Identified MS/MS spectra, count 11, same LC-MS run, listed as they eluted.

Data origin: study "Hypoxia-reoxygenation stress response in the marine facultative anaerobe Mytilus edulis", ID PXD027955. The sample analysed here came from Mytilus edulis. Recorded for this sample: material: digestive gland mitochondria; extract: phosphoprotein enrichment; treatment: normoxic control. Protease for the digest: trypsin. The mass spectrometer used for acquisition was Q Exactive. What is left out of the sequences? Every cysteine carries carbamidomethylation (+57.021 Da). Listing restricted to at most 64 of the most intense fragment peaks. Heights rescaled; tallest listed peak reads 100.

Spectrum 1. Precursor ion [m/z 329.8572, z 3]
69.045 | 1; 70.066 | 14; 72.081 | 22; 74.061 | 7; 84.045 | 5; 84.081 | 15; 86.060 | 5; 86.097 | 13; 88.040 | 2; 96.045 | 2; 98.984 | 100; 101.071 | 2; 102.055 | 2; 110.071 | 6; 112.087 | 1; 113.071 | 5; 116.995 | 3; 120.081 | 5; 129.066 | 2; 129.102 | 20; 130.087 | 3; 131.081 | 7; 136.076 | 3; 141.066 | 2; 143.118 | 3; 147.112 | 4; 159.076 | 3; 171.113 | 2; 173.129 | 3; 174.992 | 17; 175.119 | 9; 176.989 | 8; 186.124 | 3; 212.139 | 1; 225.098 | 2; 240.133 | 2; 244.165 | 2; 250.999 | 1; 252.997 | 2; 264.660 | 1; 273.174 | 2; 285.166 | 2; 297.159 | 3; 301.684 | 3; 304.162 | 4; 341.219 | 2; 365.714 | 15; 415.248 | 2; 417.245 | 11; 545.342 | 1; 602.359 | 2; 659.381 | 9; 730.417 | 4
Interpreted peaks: 72.081 (imm(V)), 74.061 (imm(T)), 84.045 (imm(E-H2O)), 84.081 (imm(K-NH3)), 86.097 (imm(L/I)), 102.055 (imm(E)), 112.087 (imm(R-NH3)), 131.081 (a2), 141.066 (b2-H2O), 159.076 (b2), 175.119 (y1), 240.133 (b3-H2O), 264.660 (y4-NH3^2), 273.174 (y4^2), 301.684 (y5^2), 304.162 (y2), 365.714 (y7^2), 415.248 (y8^2), 417.245 (y3), 545.342 (y4), 602.359 (y5), 659.381 (y6), 730.417 (y7)
Call: GTVAGGKLER (99%)
Error: -1.1 ppm
Matched intensity: 38%
Bond coverage: 8 of 9
Protein's organism: Mytilus edulis

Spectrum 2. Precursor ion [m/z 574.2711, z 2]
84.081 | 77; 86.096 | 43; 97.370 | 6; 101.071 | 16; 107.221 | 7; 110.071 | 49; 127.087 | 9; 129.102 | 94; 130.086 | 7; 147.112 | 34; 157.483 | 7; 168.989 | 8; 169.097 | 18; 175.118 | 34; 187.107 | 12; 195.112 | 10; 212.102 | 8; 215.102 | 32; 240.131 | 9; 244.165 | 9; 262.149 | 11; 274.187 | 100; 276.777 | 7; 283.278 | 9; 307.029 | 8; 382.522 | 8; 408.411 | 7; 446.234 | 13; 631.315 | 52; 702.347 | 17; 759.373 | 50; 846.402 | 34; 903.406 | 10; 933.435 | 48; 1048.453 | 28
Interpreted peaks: 101.071 (imm(Q)), 175.118 (y1), 187.107 (a2), 215.102 (b2), 274.187 (y2), 446.234 (y4), 631.315 (y6), 702.347 (y7), 759.373 (y8), 846.402 (y9), 933.435 (y10), 1048.453 (y11)
Call: VDSSGAGQGDVR (99%)
Error: +1.0 ppm
Matched intensity: 49%
Bond coverage: 9 of 11
Protein's organism: Mytilus edulis

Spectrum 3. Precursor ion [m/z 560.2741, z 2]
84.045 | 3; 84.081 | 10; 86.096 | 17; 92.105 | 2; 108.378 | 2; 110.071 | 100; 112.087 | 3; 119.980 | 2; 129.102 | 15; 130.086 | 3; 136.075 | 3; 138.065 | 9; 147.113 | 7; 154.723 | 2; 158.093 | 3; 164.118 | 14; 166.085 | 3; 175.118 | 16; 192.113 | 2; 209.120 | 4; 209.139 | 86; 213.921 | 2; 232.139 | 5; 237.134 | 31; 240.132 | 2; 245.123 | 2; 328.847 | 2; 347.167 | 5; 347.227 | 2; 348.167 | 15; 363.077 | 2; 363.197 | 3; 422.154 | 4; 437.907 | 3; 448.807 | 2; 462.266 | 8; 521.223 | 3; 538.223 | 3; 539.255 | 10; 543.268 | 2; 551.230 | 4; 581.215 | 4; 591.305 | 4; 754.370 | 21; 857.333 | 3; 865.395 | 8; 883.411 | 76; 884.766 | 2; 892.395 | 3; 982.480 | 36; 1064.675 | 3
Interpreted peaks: 84.045 (imm(E-H2O)), 110.071 (imm(H)), 112.087 (imm(R-NH3)), 136.075 (imm(Y)), 158.093 (y1-NH3), 175.118 (y1), 209.139 (a2), 237.134 (b2), 245.123 (y2-NH3), 348.167 (b3-H2O), 363.197 (y3), 422.154 (internal EYE), 462.266 (y4), 521.223 (internal VEYE), 591.305 (y5), 754.370 (y6), 865.395 (y7-H2O), 883.411 (y7), 982.480 (y8)
Call: HVEYEVTSR (99%)
Error: -1.8 ppm
Matched intensity: 74%
Bond coverage: 7 of 8
Protein's organism: Mytilus edulis

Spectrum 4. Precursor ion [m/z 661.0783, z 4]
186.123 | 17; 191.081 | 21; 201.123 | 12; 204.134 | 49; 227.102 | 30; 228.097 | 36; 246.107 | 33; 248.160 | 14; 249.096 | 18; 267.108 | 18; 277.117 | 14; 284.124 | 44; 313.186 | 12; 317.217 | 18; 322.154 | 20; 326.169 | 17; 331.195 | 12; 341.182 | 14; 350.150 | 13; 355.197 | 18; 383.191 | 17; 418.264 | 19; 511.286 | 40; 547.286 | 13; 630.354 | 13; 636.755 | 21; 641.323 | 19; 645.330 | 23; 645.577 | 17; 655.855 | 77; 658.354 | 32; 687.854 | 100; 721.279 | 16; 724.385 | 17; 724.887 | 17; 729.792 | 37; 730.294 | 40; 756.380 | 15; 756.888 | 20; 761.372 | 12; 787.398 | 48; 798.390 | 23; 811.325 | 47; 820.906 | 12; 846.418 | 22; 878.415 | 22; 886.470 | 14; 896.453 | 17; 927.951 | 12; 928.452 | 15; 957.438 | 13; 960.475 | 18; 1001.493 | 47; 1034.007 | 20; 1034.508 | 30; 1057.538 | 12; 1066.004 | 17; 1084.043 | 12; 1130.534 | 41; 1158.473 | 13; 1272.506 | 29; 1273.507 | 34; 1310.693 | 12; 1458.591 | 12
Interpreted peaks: 186.123 (b2), 201.123 (y4-NH3^2), 204.134 (y2), 284.124 (internal GPE), 317.217 (y3), 326.169 (internal PEV), 383.191 (internal GPEV), 418.264 (y4), 511.286 (b5), 641.323 (b6-NH3), 655.855 (y12-CH4SO^2), 658.354 (b6), 687.854 (y12^2), 724.385 (y13-CH4SO^2), 724.887 (y13-CH4SO^2 isotope), 756.380 (y13^2), 756.888 (y13^2 isotope), 787.398 (b7), 820.906 (y14^2), 846.418 (y15-CH4SO^2), 878.415 (y15^2), 886.470 (b8), 927.951 (y16^2), 928.452 (y16^2 isotope), 1001.493 (b9), 1034.007 (y18-CH4SO^2), 1034.508 (y18-CH4SO^2 isotope), 1066.004 (y18^2), 1130.534 (b10)
Call: KGPEVFEVDEHPRPQTTM(+15.99)ETLGK (99%)
Error: -0.5 ppm
Matched intensity: 54%
Bond coverage: 11 of 22

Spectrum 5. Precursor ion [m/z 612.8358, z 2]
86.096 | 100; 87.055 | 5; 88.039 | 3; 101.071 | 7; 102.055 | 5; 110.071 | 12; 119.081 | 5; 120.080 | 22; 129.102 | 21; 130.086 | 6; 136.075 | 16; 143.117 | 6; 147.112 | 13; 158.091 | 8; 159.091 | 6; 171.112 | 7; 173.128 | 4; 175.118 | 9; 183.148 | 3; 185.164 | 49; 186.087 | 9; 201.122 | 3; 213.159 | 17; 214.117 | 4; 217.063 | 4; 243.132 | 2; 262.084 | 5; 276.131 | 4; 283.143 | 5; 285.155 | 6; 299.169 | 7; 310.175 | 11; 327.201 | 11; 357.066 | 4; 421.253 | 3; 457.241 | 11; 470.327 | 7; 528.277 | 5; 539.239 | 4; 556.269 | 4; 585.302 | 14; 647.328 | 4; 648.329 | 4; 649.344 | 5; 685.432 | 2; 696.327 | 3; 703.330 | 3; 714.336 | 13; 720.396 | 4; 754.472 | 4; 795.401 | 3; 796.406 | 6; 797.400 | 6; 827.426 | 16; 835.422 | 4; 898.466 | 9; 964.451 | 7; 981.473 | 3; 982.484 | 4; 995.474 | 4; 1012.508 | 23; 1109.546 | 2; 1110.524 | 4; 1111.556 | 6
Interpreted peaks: 86.096 (imm(L/I)), 87.055 (imm(N)), 102.055 (imm(E)), 120.080 (imm(F)), 129.102 (y1-H2O), 130.086 (y1-NH3), 136.075 (imm(Y)), 147.112 (y1), 158.091 (internal NA-CO), 185.164 (a2), 186.087 (internal NA), 213.159 (b2), 214.117 (internal VN), 243.132 (internal LE), 276.131 (internal GAF), 285.155 (internal VNA), 299.169 (internal NAL), 310.175 (y2), 327.201 (b3), 457.241 (y3), 528.277 (y4), 585.302 (y5), 696.327 (y6-H2O), 714.336 (y6), 827.426 (y7), 898.466 (y8), 995.474 (y9-NH3), 1012.508 (y9), 1111.556 (y10)
Call: IVNALEGAFYK (99%)
Error: +1.7 ppm
Matched intensity: 72%
Bond coverage: 10 of 10
Protein's organism: Mytilus edulis

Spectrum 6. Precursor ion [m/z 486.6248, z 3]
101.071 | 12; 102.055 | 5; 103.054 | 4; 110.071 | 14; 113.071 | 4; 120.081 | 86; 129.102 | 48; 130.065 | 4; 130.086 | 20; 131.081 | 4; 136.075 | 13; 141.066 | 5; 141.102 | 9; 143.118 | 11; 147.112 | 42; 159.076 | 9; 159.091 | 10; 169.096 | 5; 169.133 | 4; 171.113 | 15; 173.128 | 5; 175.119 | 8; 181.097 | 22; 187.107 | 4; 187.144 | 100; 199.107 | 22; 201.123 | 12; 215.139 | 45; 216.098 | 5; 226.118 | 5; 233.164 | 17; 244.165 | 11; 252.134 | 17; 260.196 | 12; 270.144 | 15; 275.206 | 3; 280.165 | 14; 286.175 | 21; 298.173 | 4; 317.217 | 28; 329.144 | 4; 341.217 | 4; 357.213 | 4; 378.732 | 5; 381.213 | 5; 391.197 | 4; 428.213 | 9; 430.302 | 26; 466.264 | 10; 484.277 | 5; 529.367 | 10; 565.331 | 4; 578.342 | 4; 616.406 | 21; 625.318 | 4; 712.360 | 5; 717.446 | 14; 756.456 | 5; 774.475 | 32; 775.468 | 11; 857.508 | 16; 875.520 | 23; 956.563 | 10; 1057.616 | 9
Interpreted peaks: 129.102 (y1-H2O), 130.086 (y1-NH3), 131.081 (internal TG-CO), 141.066 (internal TG-H2O), 141.102 (internal AP-CO), 143.118 (internal LG-CO), 147.112 (y1), 159.076 (internal TG), 169.096 (internal AP), 171.113 (internal LG), 173.128 (internal TV-CO), 181.097 (internal PT-H2O), 187.107 (internal SV), 187.144 (a2), 199.107 (internal PT), 201.123 (internal TV), 215.139 (b2), 252.134 (internal APT-H2O), 260.196 (y2), 270.144 (internal APT), 280.165 (internal PTV-H2O), 286.175 (b3), 298.173 (internal PTV), 317.217 (y3), 357.213 (internal SVLG), 378.732 (y8-H2O^2), 430.302 (y4), 466.264 (b5-H2O), 484.277 (b5), 529.367 (y5), 565.331 (b6-H2O), 578.342 (y12-NH3^2), 616.406 (y6), 717.446 (y7), 756.456 (y8-H2O), 774.475 (y8), 857.508 (y9-H2O), 875.520 (y9), 956.563 (y10-H2O), 1057.616 (y11-H2O)
Call: TLAPTVTGTSVLGIK (99%)
Error: +1.7 ppm
Matched intensity: 73%
Bond coverage: 12 of 14
Protein's organism: Mytilus edulis

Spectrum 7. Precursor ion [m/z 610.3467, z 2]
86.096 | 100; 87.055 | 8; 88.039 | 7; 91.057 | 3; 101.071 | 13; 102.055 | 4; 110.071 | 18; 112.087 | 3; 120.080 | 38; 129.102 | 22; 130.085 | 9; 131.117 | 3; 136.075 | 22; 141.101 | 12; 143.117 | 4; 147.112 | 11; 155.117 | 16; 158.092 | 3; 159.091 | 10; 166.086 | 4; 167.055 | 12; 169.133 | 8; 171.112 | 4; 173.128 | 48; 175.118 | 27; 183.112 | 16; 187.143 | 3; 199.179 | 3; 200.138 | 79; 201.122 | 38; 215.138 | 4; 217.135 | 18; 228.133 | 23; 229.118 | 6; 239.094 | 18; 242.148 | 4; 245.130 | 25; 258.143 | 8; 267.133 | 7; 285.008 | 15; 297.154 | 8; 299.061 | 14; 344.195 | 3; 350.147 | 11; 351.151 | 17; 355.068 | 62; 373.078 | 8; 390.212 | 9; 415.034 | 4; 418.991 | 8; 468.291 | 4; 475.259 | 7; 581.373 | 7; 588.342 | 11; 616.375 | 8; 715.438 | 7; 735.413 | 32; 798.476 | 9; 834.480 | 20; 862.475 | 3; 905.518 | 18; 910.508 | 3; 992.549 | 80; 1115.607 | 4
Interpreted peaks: 86.096 (imm(L/I)), 87.055 (a1), 112.087 (imm(R-NH3)), 120.080 (imm(F)), 143.117 (internal AV-CO), 158.092 (y1-NH3), 171.112 (internal AV), 173.128 (internal IS-CO), 175.118 (y1), 183.112 (internal IS-H2O), 200.138 (a2), 201.122 (internal IS), 228.133 (b2), 258.143 (internal SAV), 297.154 (b3-H2O), 344.195 (y3-NH3), 475.259 (y4), 588.342 (y5), 735.413 (y6), 834.480 (y7), 905.518 (y8), 992.549 (y9)
Call: NISAVFLNVSR (90%)
Error: +5.6 ppm
Matched intensity: 56%
Bond coverage: 7 of 10

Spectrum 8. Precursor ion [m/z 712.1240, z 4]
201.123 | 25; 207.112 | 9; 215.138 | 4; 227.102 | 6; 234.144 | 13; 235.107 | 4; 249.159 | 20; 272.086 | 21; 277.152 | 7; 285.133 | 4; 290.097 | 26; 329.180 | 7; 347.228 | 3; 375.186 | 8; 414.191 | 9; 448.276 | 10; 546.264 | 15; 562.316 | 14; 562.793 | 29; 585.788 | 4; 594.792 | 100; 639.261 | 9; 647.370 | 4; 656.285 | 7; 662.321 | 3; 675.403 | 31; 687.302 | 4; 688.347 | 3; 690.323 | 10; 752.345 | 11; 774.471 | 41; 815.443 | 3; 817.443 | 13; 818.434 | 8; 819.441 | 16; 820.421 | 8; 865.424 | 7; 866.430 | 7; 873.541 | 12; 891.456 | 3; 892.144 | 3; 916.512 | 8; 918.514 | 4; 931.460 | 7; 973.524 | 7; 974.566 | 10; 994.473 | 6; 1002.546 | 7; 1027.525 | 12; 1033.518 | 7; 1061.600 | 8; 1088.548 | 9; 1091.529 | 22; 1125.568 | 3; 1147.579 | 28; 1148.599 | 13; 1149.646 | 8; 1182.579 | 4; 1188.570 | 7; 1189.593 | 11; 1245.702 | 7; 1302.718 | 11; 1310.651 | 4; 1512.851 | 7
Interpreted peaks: 234.144 (y2), 272.086 (b3-H2O), 290.097 (b3), 329.180 (internal LNT), 347.228 (y3), 375.186 (internal SSTV), 448.276 (y4), 562.316 (y5), 675.403 (y6), 774.471 (y7), 873.541 (y8), 1245.702 (y12), 1302.718 (y13), 1512.851 (y15)
Call: SSDINGM(+15.99)SLHFKPIGPSSTVVLNTLSK (90%)
Error: -0.8 ppm
Matched intensity: 28%
Bond coverage: 11 of 26
Protein's organism: Mytilus edulis

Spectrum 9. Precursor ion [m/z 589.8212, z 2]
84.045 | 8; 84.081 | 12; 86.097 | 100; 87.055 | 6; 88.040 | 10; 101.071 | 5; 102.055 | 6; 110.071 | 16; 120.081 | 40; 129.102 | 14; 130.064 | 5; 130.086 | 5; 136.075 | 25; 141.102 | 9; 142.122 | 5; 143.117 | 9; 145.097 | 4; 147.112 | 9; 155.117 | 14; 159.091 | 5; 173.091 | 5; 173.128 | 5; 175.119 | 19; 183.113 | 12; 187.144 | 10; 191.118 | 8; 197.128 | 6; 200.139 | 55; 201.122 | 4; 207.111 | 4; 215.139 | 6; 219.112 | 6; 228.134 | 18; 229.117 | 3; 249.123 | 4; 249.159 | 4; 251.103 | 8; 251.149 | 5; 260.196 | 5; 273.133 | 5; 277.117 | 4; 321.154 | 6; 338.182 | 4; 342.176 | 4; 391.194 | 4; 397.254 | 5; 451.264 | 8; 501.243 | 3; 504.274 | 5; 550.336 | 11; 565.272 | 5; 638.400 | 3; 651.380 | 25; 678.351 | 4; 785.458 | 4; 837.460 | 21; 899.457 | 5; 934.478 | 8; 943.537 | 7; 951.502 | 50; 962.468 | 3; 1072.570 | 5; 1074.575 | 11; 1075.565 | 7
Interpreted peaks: 86.097 (imm(L/I)), 87.055 (a1), 136.075 (imm(Y)), 159.091 (imm(W)), 173.128 (internal TV-CO), 175.119 (y1), 183.113 (internal TV-H2O), 200.139 (a2), 201.122 (internal TV), 228.134 (b2), 321.154 (y2-NH3), 338.182 (y2), 342.176 (b3), 451.264 (y3), 501.243 (internal NWTV), 550.336 (y4), 651.380 (y5), 837.460 (y6), 934.478 (y7-NH3), 951.502 (y7)
Call: NINWTVLYR (99%)
Error: +2.9 ppm
Matched intensity: 55%
Bond coverage: 7 of 8
Protein's organism: Mytilus edulis

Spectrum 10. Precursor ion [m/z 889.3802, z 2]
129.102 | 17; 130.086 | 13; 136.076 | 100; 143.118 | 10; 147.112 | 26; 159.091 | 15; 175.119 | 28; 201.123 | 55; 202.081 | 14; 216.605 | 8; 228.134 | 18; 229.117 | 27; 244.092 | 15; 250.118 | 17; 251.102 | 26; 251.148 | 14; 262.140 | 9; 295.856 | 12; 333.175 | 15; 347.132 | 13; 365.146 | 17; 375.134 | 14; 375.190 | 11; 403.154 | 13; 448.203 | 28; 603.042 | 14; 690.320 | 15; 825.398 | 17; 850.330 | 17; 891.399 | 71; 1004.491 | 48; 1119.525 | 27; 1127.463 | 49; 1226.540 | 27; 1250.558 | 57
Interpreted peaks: 129.102 (y1-H2O), 130.086 (y1-NH3), 136.076 (imm(Y)), 147.112 (y1), 201.123 (internal SL), 202.081 (internal SN), 228.134 (internal IN), 229.117 (internal DI), 251.102 (b2), 262.140 (y2), 333.175 (y3), 347.132 (b3-H2O), 365.146 (b3), 448.203 (y4), 690.320 (y6), 891.399 (y8), 1004.491 (y9), 1119.525 (y10), 1250.558 (y11)
Call: YSNYMDINSLEDADK (99%)
Error: -3.0 ppm
Matched intensity: 68%
Bond coverage: 11 of 14
Protein's organism: Mytilus edulis

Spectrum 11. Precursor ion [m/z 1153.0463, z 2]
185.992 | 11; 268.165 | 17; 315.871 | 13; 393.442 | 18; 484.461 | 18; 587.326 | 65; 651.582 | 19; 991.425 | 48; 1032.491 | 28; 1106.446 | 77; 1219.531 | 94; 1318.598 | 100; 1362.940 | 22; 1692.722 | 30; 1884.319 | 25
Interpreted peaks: 268.165 (b3-H2O), 587.326 (y6), 991.425 (y9), 1106.446 (y10), 1219.531 (y11), 1318.598 (y12), 1692.722 (y15)
Call: VVSLDVDCVVLDCEDGVAANR (90%)
Error: +2.4 ppm
Matched intensity: 74%
Bond coverage: 6 of 20
Protein's organism: Mytilus edulis